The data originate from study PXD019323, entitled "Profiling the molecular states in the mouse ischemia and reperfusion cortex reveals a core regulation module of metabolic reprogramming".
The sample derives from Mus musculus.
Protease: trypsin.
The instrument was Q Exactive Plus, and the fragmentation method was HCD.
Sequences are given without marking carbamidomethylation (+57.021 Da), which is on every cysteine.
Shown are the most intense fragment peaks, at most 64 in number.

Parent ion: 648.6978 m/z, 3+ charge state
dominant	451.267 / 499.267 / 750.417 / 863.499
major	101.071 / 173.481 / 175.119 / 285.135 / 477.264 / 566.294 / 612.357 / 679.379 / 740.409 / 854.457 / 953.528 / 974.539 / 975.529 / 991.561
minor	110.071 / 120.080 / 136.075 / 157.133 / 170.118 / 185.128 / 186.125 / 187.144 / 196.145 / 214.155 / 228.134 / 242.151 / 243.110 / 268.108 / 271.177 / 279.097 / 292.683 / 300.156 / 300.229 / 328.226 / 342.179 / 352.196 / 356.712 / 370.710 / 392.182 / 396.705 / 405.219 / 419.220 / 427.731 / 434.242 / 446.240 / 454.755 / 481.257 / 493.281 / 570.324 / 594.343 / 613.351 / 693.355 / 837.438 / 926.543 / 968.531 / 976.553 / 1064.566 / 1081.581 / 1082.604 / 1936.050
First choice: FHK(hib)LQNVQIALDYLR
Est. probability: 90%
Modified residues: hydroxyisobutyrylation on K3
Theoretical neutral mass: 1943.0629 Da
Precursor error: +4.5 ppm
Intensity explained: 83%
Bond coverage: 12 of 14
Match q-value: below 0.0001
Peak identities: imm(Q) (101.071) | imm(H) (110.071) | imm(F) (120.080) | imm(Y) (136.075) | internal IA-CO (157.133) | y1 (175.119) | internal IA (185.128) | internal LQ-CO (214.155) | internal VQ (228.134) | internal LQ (242.151) | internal QN (243.110) | y2-NH3 (271.177) | internal DY (279.097) | b2 (285.135) | internal ALD (300.156) | internal K(hib)L-CO (300.229) | internal K(hib)L (328.226) | internal QNV (342.179) | internal HK(hib) (352.196) | b5 2+ (370.710) | internal LDY (392.182) | b6-NH3 2+ (419.220) | b6 2+ (427.731) | y3-NH3 (434.242) | y3 (451.267) | b7 2+ (477.264) | b3-H2O (481.257) | b3 (499.267) | y4 (566.294) | internal K(hib)LQN (570.324) | b4-H2O (594.343) | b4 (612.357) | y5 (679.379) | b5 (740.409) | y6 (750.417) | b6 (854.457) | y7 (863.499) | b7 (953.528) | y8-NH3 (974.539) | y8 (991.561) | b8 (1081.581)